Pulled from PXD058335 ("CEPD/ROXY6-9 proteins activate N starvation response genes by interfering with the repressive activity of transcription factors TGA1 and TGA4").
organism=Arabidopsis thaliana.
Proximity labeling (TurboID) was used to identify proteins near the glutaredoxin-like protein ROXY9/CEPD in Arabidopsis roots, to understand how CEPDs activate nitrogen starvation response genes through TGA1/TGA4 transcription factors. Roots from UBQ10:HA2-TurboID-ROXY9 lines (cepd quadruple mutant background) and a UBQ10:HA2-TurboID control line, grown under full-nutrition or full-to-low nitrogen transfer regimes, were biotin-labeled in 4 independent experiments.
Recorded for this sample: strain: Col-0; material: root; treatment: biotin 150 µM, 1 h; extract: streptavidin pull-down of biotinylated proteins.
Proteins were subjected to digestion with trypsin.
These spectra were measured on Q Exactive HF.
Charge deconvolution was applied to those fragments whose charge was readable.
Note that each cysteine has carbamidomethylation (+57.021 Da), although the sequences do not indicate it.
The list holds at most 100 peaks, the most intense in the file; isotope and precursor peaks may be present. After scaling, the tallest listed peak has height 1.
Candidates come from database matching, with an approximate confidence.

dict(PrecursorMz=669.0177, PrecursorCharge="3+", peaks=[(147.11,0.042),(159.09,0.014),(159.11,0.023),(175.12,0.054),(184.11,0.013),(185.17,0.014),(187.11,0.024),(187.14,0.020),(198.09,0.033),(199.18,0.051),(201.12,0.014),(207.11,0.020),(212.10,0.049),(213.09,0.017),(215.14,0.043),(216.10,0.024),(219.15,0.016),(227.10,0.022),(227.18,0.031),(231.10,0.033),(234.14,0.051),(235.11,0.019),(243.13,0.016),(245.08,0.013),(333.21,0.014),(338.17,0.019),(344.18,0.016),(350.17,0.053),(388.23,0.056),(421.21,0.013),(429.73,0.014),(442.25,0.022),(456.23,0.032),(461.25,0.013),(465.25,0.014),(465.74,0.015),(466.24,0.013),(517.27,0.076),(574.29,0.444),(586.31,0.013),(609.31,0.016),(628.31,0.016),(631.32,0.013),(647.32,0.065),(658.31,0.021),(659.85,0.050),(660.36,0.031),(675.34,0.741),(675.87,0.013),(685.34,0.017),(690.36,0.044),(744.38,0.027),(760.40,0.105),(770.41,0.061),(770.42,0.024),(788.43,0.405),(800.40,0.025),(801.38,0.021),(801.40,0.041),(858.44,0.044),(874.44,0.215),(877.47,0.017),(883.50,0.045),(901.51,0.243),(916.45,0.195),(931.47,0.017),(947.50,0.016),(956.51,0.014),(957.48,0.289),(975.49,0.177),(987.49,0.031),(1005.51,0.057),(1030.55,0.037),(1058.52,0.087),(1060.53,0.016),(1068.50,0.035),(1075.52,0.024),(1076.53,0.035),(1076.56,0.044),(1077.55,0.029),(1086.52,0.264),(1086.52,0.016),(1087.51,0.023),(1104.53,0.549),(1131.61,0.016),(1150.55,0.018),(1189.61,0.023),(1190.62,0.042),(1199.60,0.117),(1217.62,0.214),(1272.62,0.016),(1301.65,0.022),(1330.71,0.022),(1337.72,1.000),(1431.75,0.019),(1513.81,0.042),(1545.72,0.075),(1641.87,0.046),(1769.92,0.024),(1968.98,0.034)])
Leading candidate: FVRDELNTELLTGENVR [confident, 99%]
Monoisotopic mass: 2004.0276 Da; Error: +1.8 ppm; Explained intensity: 59%; Bond coverage: 11 of 16; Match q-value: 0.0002; Precursor neutral mass: 2004.031 Da; Stretches of unproven order: F1-E5, N15-V16
Fragment annotation: y1 175.12, internal-LT-CO 187.14, internal-NT-H2O 198.09, internal-LL-CO 199.18, internal-TE-H2O 213.09, internal-LT 215.14, internal-NT 216.10, a2 219.15, internal-LL 227.18, internal-TE 231.10, internal-EL 243.13, internal-DE 245.08, y6 2+ 338.17, internal-TEL 344.18, y3 388.23, y8-H2O 2+ 442.25, y4 517.27, y5 574.29, b10 2+ 609.31, b5 647.32, y6-NH3 658.31, y6 675.34, b6 760.40, y7-H2O 770.41, y7 788.43, b7 874.44, y8-H2O 883.50, y8 901.51, a8 947.50, b8-H2O 957.48, b8 975.49, y9 1030.55, b9-H2O 1086.52, b9 1104.53, a10 1189.61, b10-H2O 1199.60, b10 1217.62, b11 1330.71, b12 1431.75